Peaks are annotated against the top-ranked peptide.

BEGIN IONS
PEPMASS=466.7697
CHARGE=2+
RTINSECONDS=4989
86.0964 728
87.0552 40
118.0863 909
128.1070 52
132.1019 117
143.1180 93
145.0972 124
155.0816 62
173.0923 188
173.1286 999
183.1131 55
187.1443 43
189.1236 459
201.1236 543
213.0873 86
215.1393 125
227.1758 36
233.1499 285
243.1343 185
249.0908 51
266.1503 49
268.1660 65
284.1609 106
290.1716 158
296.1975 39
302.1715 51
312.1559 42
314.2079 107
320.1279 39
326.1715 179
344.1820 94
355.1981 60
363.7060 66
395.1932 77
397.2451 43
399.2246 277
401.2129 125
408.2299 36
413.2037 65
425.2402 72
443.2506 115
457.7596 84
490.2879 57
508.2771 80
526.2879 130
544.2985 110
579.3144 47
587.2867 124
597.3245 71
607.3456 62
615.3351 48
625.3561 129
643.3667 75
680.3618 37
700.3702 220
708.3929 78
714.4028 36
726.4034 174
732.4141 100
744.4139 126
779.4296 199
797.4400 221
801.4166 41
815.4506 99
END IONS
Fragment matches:
| m/z | ion |
|---|---|
| 86.10 | Imm-L/I |
| 118.09 | y1 |
| 145.10 | internal TA-CO |
| 155.08 | internal TA-H2O |
| 173.09 | internal TA |
| 173.13 | a2 |
| 183.11 | b2-H2O |
| 189.12 | y2 |
| 201.12 | b2 |
| 215.14 | internal LE-CO |
| 227.18 | internal IL |
| 243.13 | internal LE |
| 284.16 | internal TVT-H2O |
| 290.17 | y3 |
| 296.20 | b3-H2O |
| 302.17 | internal TVT |
| 314.21 | b3 |
| 326.17 | internal LET-H2O |
| 344.18 | internal LET |
| 425.24 | b4-H2O |
| 443.25 | b4 |
| 457.76 | precursor-H2O^2 |
| 490.29 | y5 |
| 526.29 | b5-H2O |
| 544.30 | b5 |
| 625.36 | b6-H2O |
| 643.37 | b6 |
| 714.40 | y7-H2O |
| 726.40 | b7-H2O |
| 732.41 | y7 |
| 744.41 | b7 |
| 797.44 | b8-H2O |
| 815.45 | b8 |
Candidate peptides:
- SILETVTAV: 0.99
Molecular formula: C41H73N9O15
Error: +2.4 ppm
Order not shown by the fragments: S1-I2

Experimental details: Species sampled: Homo sapiens. Sample conditions: run type: fraction series; strain: SK-N-MC expressing HLA-A*02:01; material: cells; health: Ewing sarcoma; treatment: interferon gamma; dose: 100 IU/mL; time: 24 h; extract: HLA class I peptides (bb7.2 immunoprecipitation); fraction: 3. Protease treatment was omitted before the peptides were measured. Precursors were fragmented using HCD; instrument: Orbitrap Fusion.